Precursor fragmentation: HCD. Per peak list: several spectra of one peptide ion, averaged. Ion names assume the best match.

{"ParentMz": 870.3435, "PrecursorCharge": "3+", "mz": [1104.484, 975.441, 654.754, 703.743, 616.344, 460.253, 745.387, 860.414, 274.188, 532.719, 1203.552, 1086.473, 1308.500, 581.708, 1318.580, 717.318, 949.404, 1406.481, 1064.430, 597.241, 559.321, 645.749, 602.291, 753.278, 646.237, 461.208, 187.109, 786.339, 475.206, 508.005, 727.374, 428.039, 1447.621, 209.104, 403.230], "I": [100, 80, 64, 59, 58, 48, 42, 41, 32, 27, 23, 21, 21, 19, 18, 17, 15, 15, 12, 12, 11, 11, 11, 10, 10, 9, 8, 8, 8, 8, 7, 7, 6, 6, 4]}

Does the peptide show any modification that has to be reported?
Yes, it bears phosphorylation on S7.

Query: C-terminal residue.
R = arginine.

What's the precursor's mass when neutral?
With 1.00728 as the proton mass, (m/z − 1.00728) × 3 = 2608.009 Da.

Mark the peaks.
| m/z | ion |
|---|---|
| 274.188 | y_2 +VR |
| 403.230 | y_3 +E |
| 460.253 | y_4 +G |
| 559.321 | y_5 +V |
| 616.344 | y_6 +G |
| 745.387 | y_7 +E |
| 860.414 | y_8 +D |
| 975.441 | y_9 +D |
| 1104.484 | y_10 +E |
| 1203.552 | y_11 +V |
| 1318.580 | y_12 +D |
| 1447.621 | y_13 +E |
| 602.291 | b_5 |
| 717.318 | b_6 +D |
| 581.708 | b_9^2+ +S(+79.97)YD |
| 1406.481 | b_11 +ED |
| 703.743 | b_11^2+ |
| 753.278 | b_12^2+ +V |
| 727.374 | y_7-18 |
| 1086.473 | y_10-18 |
| 786.339 | b_7-98 |
| 949.404 | b_8-98 |
| 475.206 | b_8-98^2+ |
| 1064.430 | b_9-98 |
| 532.719 | b_9-98^2+ |
| 597.241 | b_10-98^2+ |
| 1308.500 | b_11-98 |
| 654.754 | b_11-98^2+ |

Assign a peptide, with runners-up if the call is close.
  SKRDDDS(+79.97)YDEDVEDDEGVGEVR (prob. 98%)

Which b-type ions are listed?
b5, b6, b9, b11 and b12.

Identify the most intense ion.
m/z 1104.484, ion y_10, the last 10 residues (EDDEGVGEVR), charge 1+.

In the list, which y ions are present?
y2, y3, y4, y5, y6, y7, y8, y9, y10, y11, y12 and y13.

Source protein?
Cell division protein ZipA (zipA, P77173), residues 46 to 67.